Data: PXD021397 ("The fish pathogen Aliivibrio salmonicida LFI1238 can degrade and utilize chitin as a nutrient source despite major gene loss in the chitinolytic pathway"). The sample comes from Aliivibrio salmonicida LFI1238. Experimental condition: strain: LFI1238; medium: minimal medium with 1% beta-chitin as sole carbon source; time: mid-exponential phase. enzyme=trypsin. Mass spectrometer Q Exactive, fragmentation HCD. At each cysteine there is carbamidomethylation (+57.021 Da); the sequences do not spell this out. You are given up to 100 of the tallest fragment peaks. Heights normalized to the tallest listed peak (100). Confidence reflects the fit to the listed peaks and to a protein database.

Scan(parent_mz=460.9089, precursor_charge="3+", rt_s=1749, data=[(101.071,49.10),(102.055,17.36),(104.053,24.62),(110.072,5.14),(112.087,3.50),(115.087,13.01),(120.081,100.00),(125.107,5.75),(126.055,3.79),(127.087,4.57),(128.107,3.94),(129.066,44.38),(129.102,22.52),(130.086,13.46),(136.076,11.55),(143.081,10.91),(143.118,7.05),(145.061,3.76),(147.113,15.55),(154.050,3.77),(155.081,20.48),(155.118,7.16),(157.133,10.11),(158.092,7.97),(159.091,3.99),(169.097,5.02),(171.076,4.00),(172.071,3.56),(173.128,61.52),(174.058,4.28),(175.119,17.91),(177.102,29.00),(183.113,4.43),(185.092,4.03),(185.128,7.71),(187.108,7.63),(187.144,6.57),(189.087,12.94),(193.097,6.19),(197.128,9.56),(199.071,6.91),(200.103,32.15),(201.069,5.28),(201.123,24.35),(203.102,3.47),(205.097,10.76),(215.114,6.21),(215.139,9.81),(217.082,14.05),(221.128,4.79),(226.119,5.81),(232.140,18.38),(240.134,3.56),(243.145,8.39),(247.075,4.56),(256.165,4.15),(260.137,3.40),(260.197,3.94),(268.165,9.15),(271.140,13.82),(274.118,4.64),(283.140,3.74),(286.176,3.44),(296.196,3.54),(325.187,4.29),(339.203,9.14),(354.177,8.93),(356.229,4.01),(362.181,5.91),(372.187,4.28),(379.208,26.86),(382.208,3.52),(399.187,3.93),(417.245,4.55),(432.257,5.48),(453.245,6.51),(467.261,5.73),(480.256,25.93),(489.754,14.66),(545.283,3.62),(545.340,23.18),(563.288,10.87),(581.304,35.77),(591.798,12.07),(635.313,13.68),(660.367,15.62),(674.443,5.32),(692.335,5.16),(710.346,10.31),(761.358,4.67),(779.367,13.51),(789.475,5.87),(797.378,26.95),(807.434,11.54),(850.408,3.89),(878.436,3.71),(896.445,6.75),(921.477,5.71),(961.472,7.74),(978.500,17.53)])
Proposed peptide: GAAALTVSETTFGR (0.95)
Molecular formula: C59H97N17O21
Explained intensity: 43%
Bond coverage: 11 of 13
Protein: Large ribosomal subunit protein uL4 (rplD, B6EPS6)
Protein positions: 7-20
Measured neutral mass: 1379.705 Da
Residues whose order the peaks leave open: G1-A2, L5-T6
Assigned peaks: 101.071 a2, 102.055 immonium E, 112.087 immonium R-17, 120.081 immonium F, 129.066 b2, 158.092 y1-17, 175.119 y1, 200.103 b3, 215.114 y2-17, 232.140 y2, 243.145 a4, 256.165 int(AAL), 268.165 int(ALT-18), 271.140 b4, 286.176 int(ALT), 362.181 y3-17, 379.208 y3, 467.261 b6-18, 480.256 y4, 563.288 y5-18, 581.304 y5, 692.335 y6-18, 710.346 y6, 779.367 y7-18, 797.378 y7, 878.436 y8-18, 896.445 y8